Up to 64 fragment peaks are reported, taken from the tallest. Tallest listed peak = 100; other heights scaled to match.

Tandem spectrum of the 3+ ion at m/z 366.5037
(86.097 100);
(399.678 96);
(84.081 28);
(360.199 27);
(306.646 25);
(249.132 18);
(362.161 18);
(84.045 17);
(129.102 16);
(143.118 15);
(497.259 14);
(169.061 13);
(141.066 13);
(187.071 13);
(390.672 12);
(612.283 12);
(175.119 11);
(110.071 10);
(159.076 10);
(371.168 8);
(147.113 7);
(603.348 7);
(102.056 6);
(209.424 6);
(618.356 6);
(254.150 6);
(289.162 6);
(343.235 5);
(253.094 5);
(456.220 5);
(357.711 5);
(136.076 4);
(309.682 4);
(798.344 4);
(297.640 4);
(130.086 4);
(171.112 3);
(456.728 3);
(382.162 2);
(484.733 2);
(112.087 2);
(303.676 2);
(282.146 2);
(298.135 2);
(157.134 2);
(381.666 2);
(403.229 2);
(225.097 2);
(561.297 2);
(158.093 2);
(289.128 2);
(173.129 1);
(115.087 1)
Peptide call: EGLGEDHANR 0.50; EGIGEDHANR 0.50
These differ only by I and L, which have the same mass.
Observed mass: 1096.489 Da
Matched peaks under the best match: 175.12 -> y1, 289.16 -> y2, 360.20 -> y3, 497.26 -> y4, 249.13 -> y4^2, 612.28 -> y5, 306.65 -> y5^2, 371.17 -> y6^2, 798.34 -> y7, 399.68 -> y7^2, 456.22 -> y8^2, 484.73 -> y9^2, 187.07 -> b2, 158.09 -> y1-NH3, 297.64 -> y5-H2O^2, 298.14 -> y5-NH3^2, 362.16 -> y6-H2O^2, 390.67 -> y7-H2O^2, 169.06 -> b2-H2O, 282.15 -> b3-H2O, 102.06 -> a1, 159.08 -> a2, 143.12 -> GL-CO internal, 171.11 -> GL internal, 225.10 -> DH-CO internal, 253.09 -> DH internal, 84.05 -> immonium E-H2O, 86.10 -> immonium L/I, 110.07 -> immonium H, 112.09 -> immonium R-NH3

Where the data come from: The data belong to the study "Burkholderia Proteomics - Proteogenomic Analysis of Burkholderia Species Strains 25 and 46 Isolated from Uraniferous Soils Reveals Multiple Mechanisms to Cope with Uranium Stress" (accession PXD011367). The sample was obtained from Burkholderia sp. H5.7(2011). Experimental condition: strain: SRS-46; genome: SAMN08567954; material: cells; treatment: uranyl nitrate; dose: 1000 µM uranium; time: 1 day; medium: 4 M medium with 0.04% yeast extract. The digesting enzyme was trypsin. Note that the instrument was Q Exactive.